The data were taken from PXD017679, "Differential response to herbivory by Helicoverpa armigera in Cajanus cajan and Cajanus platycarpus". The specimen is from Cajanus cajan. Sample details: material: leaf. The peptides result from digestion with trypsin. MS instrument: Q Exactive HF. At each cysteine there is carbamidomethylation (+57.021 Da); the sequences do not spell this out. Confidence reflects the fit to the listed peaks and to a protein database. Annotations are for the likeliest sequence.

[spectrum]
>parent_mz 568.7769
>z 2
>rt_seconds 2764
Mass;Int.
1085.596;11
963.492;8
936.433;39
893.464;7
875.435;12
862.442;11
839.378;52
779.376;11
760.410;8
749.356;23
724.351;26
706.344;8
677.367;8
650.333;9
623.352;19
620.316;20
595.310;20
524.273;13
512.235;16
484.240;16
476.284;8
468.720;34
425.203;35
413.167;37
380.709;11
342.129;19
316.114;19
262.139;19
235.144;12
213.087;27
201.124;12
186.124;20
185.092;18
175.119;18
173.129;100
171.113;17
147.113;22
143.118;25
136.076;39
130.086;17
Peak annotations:
m/z 130.09: y1-17
m/z 136.08: imm(Y)
m/z 143.12: AV-28 internal
m/z 147.11: y1
m/z 171.11: AV internal
m/z 173.13: a2
m/z 185.09: PD-28 internal
m/z 201.12: b2
m/z 213.09: PD internal
m/z 262.14: y2
m/z 316.11: DEA internal
m/z 342.13: PDE internal
m/z 413.17: PDEA internal
m/z 425.20: y3
m/z 468.72: y8^2
m/z 512.24: PDEAV internal
m/z 524.27: y4
m/z 595.31: y5
m/z 706.34: y6-18
m/z 724.35: y6
m/z 839.38: y7
m/z 936.43: y8
Best match: SLPDEAVYDK
Conf.: 99%
Alternative assignments: nothing close
Chemical formula: C50H77N11O19
Explained intensity: 73%
Backbone bonds with an ion: 8 of 9
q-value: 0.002
Taxon: Cajanus cajan
Measured neutral mass: 1135.539 Da
Order not shown by the fragments: S1-L2